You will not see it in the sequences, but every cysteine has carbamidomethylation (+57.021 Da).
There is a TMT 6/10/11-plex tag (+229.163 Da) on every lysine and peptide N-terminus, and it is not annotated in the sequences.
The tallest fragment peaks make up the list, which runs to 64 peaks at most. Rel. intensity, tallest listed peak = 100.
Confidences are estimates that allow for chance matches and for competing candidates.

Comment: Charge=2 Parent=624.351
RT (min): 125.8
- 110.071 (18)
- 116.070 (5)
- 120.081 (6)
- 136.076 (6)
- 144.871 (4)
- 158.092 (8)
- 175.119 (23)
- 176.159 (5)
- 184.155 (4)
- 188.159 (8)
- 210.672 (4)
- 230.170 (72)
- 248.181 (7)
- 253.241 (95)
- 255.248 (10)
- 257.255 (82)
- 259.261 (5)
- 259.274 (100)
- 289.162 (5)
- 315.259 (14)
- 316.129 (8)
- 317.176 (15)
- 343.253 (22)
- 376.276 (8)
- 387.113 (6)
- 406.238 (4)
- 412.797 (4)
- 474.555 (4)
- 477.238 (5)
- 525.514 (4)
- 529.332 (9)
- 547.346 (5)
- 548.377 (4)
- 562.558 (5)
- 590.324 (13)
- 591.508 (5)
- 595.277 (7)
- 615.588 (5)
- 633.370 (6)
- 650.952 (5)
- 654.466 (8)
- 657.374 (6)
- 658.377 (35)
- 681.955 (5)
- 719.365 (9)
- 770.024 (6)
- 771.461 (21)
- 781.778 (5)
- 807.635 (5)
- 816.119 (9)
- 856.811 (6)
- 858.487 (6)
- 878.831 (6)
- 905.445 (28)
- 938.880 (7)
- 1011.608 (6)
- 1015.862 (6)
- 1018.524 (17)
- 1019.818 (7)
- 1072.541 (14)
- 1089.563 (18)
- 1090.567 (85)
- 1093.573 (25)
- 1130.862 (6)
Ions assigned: 175.119 is y1 +R, 289.162 is y2 +N, 477.238 is y4 +ST, 590.324 is y5 +L, 719.365 is y6 +E, 905.445 is y7 +W, 343.253 is b1 +L, 529.332 is b2 +W, 658.377 is b3 +E, 771.461 is b4 +L, 858.487 is b5 +S, 158.092 is y1-NH3, 315.259 is a1, 230.170 is cleaved tag
Putative peptide: LWELSTNR
Confidence: 0.99
Calculated mass: 1246.6873 Da | Explained intensity: 28% | Bond coverage: 7 of 7 | Species: Mytilus galloprovincialis

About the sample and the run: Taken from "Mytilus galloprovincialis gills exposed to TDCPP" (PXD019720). The sample material stems from Mytilus galloprovincialis. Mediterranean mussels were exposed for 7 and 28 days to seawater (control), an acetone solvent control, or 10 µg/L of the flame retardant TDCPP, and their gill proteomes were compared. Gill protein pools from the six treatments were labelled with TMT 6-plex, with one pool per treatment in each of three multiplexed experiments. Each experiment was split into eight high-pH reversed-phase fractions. Sample details: run type: fraction series; material: gills; mixed conditions: control, solvent control (acetone) and TDCPP 10 µg/L at 7 and 28 days; extract: high pH reversed-phase peptide fraction; fraction: fraction 6. Cleaved with trypsin. Spectra from LTQ Orbitrap Elite.